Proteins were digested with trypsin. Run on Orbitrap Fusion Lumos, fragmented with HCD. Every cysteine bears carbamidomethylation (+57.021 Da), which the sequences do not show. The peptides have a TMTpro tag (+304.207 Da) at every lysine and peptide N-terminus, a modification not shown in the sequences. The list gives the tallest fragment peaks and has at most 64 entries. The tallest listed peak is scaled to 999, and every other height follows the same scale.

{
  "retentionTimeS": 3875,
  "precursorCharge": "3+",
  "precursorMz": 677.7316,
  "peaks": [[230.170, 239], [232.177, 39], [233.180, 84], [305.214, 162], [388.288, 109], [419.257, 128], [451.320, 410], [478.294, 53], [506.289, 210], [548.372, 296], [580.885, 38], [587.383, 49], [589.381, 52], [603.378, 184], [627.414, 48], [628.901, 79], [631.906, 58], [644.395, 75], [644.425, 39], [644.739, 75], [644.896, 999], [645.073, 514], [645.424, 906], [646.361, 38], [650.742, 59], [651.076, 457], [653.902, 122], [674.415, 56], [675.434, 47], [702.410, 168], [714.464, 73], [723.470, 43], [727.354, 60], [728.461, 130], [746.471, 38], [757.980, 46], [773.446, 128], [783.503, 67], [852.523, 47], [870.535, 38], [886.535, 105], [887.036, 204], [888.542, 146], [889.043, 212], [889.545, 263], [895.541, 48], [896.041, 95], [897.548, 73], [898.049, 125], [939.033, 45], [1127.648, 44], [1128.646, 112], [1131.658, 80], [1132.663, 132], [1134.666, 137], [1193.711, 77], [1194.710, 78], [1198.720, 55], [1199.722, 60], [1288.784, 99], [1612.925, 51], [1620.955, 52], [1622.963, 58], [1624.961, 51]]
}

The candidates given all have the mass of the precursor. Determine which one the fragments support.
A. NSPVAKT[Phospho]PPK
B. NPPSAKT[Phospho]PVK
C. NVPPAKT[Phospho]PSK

Answer: A
The matched b and y ions number 9 for A, 3 for B and 3 for C.

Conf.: secure, 99%
Peaks accounted for: y1+ +K = 451.32; y2+ +P = 548.37; y3+ +P = 645.42; y9+ = 1612.93; b1+ +N = 419.26; b2+ +S = 506.29; b4+ +PV = 702.41; b5+ +A = 773.45; b6++ +K = 603.38; y3-H2O+ = 627.41; y4-H3PO4+ = 728.46; y5-H3PO4++ = 580.89; y8-H3PO4++ = 714.46; y9-H3PO4++ = 757.98; b7-H3PO4+ = 1288.78; b7-H3PO4++ = 644.90; a2+ = 478.29; a4+ = 674.42; precursor-H3PO4+++ = 645.07; whole tag = 305.21